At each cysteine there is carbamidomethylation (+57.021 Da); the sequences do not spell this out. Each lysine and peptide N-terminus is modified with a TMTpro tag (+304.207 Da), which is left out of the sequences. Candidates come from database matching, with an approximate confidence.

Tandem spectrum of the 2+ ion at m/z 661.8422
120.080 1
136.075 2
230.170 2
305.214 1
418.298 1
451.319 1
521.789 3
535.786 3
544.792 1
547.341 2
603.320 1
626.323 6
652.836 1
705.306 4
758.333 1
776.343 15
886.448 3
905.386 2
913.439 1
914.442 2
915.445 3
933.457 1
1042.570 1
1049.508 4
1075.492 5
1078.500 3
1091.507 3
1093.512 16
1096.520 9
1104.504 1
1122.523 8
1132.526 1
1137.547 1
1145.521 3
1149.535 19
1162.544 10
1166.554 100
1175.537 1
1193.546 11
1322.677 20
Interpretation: LEASITEYA with a sodium ion in place of a proton (+21.982 Da) (unlocalised)
Confidence in the match: 0.40
Other candidates: none in contention
Measured neutral mass: 1321.670 Da
Peaks accounted for: [(705.306, "y6"), (776.343, "y7"), (905.386, "y8"), (418.298, "b1"), (547.341, "b2"), (758.333, "y7-H2O"), (652.836, "precursor-H2O^2"), (1322.677, "precursor"), (136.075, "imm(Y)"), (305.214, "whole tag")]

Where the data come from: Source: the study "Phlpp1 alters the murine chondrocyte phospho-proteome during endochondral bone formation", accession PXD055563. Organism(s): Mus musculus. The sample: material: chondrocytes; extract: total protein (unenriched); fraction: 07. The protein sample was treated with trypsin for digestion. Spectra were acquired on Orbitrap Fusion Lumos.